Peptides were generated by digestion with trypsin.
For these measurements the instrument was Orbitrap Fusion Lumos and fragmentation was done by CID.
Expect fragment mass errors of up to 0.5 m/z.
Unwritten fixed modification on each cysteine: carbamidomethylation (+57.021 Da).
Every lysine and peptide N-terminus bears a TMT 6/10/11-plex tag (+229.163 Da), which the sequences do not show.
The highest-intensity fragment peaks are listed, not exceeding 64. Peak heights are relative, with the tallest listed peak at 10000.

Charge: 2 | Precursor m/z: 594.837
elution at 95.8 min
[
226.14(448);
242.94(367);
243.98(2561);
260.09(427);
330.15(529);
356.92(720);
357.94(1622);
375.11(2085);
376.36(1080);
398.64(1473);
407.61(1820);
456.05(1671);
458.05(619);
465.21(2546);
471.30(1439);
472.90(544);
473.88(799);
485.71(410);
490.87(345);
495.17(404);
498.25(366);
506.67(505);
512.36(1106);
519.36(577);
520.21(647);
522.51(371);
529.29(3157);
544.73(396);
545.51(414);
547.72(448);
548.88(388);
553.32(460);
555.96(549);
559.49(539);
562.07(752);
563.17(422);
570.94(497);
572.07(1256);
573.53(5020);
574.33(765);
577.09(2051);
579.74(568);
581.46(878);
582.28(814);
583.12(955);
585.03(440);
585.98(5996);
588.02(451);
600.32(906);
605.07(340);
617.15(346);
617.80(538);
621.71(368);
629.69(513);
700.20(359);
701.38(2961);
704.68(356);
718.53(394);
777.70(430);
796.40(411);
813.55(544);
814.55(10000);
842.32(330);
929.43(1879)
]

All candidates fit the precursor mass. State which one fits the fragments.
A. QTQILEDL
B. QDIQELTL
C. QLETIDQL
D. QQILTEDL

Candidate C: QLETIDQL.

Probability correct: 99%
What each peak is: {"260.09": "y2 +QL", "375.11": "y3 +D", "471.30": "b2 +QL", "600.32": "b3 +E", "701.38": "b4 +T", "814.55": "b5 +I", "929.43": "b6 +D", "796.40": "b5-18", "330.15": "a1", "585.98": "precursor-18^2"}